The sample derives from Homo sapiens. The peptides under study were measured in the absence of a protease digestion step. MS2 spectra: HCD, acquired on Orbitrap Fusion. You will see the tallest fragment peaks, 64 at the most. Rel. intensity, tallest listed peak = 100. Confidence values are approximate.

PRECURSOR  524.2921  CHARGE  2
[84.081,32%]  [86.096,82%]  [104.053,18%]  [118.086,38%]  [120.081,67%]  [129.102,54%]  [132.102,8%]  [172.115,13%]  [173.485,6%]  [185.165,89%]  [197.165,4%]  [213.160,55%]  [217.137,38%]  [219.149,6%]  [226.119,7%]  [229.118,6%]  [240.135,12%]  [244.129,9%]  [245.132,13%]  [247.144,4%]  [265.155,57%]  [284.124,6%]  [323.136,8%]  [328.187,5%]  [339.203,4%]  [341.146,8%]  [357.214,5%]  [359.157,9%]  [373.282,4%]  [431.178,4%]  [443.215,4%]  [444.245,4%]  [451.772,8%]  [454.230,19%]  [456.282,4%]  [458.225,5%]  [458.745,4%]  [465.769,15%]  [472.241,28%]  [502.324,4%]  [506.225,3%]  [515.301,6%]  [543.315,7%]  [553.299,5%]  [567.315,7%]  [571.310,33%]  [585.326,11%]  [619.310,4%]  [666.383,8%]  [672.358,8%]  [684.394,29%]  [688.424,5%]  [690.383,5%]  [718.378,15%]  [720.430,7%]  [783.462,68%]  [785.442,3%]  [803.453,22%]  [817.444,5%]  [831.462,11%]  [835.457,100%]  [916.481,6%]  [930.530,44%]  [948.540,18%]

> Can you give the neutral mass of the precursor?
Multiplying (m/z − 1.00728) by 2 gives a neutral mass of 1046.570 Da.

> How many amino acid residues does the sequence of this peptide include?
It contains 9 residues.

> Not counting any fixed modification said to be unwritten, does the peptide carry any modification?
No modifications to list.

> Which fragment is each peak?
mz,ion
132.102,y1 +L
373.282,y3 +KL
502.324,y4 +E
688.424,y6 +SV
803.453,y7 +D
245.132,b2 +ML
916.481,b8
458.745,b8^2+
785.442,y7-H2O
217.137,a2
84.081,K-NH3 immonium
86.096,L/I immonium
104.053,M immonium

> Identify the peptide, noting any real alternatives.
MLDSVEKLL
Probability: 0.95
Close rivals: -
Probable co-eluting peptide: VLDDKLVFV/2 at m/z 524.31, with y1 118.086, b2 213.160, y2 265.155, b3 328.187, b4 443.215, b5 571.310, b6 684.394, y6 720.430, b7 783.462, y7 835.457, b8 930.530, y8 948.540